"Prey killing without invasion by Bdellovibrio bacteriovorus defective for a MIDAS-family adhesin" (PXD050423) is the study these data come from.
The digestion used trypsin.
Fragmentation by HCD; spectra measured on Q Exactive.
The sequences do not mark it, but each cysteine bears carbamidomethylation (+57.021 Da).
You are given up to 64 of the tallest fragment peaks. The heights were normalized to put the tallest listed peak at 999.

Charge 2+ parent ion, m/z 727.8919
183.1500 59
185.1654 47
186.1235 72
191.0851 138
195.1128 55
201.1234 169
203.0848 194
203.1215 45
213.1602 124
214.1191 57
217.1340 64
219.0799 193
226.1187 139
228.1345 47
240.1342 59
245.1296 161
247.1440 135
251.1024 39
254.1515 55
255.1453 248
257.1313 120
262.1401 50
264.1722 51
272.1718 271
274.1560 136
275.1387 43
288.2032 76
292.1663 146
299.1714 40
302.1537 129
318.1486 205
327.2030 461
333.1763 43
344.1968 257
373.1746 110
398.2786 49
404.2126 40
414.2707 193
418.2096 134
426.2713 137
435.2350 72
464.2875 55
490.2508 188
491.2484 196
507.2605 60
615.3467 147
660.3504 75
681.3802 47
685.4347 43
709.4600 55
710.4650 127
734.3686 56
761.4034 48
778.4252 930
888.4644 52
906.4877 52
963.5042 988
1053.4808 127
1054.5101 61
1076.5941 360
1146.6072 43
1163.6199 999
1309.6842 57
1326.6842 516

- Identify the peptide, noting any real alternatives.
  * KYSIGQPFVYPR - 99%

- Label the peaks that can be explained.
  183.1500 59 ?
185.1654 47 ?
186.1235 72 ?
191.0851 138 ?
195.1128 55 ?
201.1234 169 internal SI
203.0848 194 ?
203.1215 45 ?
213.1602 124 ?
214.1191 57 ?
217.1340 64 internal PF-CO
219.0799 193 ?
226.1187 139 internal QP
228.1345 47 ?
240.1342 59 ?
245.1296 161 internal PF
247.1440 135 internal FV
251.1024 39 internal YS
254.1515 55 ?
255.1453 248 y2-NH3
257.1313 120 ?
262.1401 50 ?
264.1722 51 a2
272.1718 271 y2
274.1560 136 b2-H2O
275.1387 43 b2-NH3
288.2032 76 ?
292.1663 146 b2
299.1714 40 internal IGQ
302.1537 129 ?
318.1486 205 ?
327.2030 461 ?
333.1763 43 ?
344.1968 257 internal PFV
373.1746 110 ?
398.2786 49 ?
404.2126 40 ?
414.2707 193 ?
418.2096 134 y3-NH3
426.2713 137 ?
435.2350 72 y3
464.2875 55 ?
490.2508 188 ?
491.2484 196 ?
507.2605 60 internal PFVY
615.3467 147 ?
660.3504 75 ?
681.3802 47 ?
685.4347 43 ?
709.4600 55 ?
710.4650 127 ?
734.3686 56 ?
761.4034 48 y6-NH3
778.4252 930 y6
888.4644 52 ?
906.4877 52 y7
963.5042 988 y8
1053.4808 127 ?
1054.5101 61 ?
1076.5941 360 y9
1146.6072 43 ?
1163.6199 999 y10
1309.6842 57 ?
1326.6842 516 y11